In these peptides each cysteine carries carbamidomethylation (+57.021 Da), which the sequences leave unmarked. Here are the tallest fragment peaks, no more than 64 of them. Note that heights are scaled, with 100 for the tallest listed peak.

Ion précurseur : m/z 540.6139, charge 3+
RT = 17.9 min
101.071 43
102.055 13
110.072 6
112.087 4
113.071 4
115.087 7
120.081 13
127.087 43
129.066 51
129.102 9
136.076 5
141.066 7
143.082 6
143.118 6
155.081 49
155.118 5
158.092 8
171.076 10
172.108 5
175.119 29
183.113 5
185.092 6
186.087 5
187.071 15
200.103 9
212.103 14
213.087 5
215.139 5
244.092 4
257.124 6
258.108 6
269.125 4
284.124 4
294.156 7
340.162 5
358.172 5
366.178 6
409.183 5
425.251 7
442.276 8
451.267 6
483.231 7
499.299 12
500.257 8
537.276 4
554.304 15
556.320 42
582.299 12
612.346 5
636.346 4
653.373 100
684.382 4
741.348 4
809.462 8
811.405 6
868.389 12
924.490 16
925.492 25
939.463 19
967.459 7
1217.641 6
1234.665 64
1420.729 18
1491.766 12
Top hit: GAAGEPGRDGVPGGPGIR
Estimated confidence: 99%
Runners-up: none found
PTMs: none; Formula: C67H110N24O23; Monoisotopic mass: 1618.8176 Da; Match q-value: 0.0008; Protein's organism: Equus caballus; Observed mass: 1618.820 Da
Matched peaks:
101.071 43 (a2)
102.055 13 (immonium E)
110.072 6 (unassigned)
112.087 4 (immonium R-NH3)
113.071 4 (unassigned)
115.087 7 (internal AA-CO)
120.081 13 (unassigned)
127.087 43 (internal PG-CO)
129.066 51 (b2)
129.102 9 (unassigned)
136.076 5 (unassigned)
141.066 7 (unassigned)
143.082 6 (internal AA)
143.118 6 (unassigned)
155.081 49 (internal PG)
155.118 5 (unassigned)
158.092 8 (y1-NH3)
171.076 10 (unassigned)
172.108 5 (a3)
175.119 29 (y1)
183.113 5 (unassigned)
185.092 6 (unassigned)
186.087 5 (unassigned)
187.071 15 (internal GE)
200.103 9 (b3)
212.103 14 (internal PGG)
213.087 5 (unassigned)
215.139 5 (unassigned)
244.092 4 (unassigned)
257.124 6 (b4)
258.108 6 (internal AGE)
269.125 4 (internal GGPG)
284.124 4 (internal GEP)
294.156 7 (unassigned)
340.162 5 (b8-NH3^2)
358.172 5 (unassigned)
366.178 6 (internal PGGPG)
409.183 5 (unassigned)
425.251 7 (y4-NH3)
442.276 8 (y4)
451.267 6 (unassigned)
483.231 7 (internal PGRDG)
499.299 12 (y5)
500.257 8 (unassigned)
537.276 4 (unassigned)
554.304 15 (unassigned)
556.320 42 (y6)
582.299 12 (internal PGRDGV)
612.346 5 (unassigned)
636.346 4 (y7-NH3)
653.373 100 (y7)
684.382 4 (unassigned)
741.348 4 (unassigned)
809.462 8 (y9)
811.405 6 (unassigned)
868.389 12 (b10)
924.490 16 (y10)
925.492 25 (unassigned)
939.463 19 (a11)
967.459 7 (b11)
1217.641 6 (y13-NH3)
1234.665 64 (y13)
1420.729 18 (y15)
1491.766 12 (y16)

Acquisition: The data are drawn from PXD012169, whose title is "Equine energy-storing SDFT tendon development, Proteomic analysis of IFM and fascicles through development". Sample: Equus caballus. Sample details: material: superficial digital flexor tendon interfascicular matrix; time: 1-2 years. Digestion: trypsin. The measurements were made on Q Exactive.